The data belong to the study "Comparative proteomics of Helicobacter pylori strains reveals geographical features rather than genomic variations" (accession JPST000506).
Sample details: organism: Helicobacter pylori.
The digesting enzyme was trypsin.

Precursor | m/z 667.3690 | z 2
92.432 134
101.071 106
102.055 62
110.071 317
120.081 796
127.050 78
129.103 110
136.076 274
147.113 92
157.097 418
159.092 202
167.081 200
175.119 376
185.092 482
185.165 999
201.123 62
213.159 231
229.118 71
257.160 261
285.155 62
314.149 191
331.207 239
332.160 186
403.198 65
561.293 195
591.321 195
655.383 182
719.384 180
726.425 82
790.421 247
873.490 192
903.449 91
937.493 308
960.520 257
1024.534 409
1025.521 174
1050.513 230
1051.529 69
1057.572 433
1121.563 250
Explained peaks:
m/z 101.07: imm. Q
m/z 120.08: imm. F
m/z 129.10: internal GV-CO
m/z 157.10: internal GV
m/z 167.08: internal PS-H2O
m/z 175.12: y1
m/z 185.09: internal PS
m/z 185.17: a2
m/z 213.16: b2
m/z 257.16: y2-NH3
m/z 314.15: internal PSF-H2O
m/z 331.21: y3
m/z 332.16: internal PSF
m/z 403.20: internal PSFA
m/z 561.29: y10²⁺
m/z 591.32: y5
m/z 655.38: y6-CH4SO
m/z 719.38: y6
m/z 726.43: y7-CH4SO
m/z 790.42: y7
m/z 873.49: y8-CH4SO
m/z 937.49: y8
m/z 960.52: y9-CH4SO
m/z 1024.53: y9
m/z 1057.57: y10-CH4SO
m/z 1121.56: y10
Likeliest peptide: VIPSFAQM(ox)LGVR, almost certain
Mods: oxidation on M8
Mass error: +0.8 ppm
Share of listed intensity explained: 80%
Protein match: Oxygen-insensitive NADPH nitroreductase (rdxA, O25608)
Measured neutral mass: 1332.723 Da
Order not shown by the fragments: V1-I2, M8-L9, G10-V11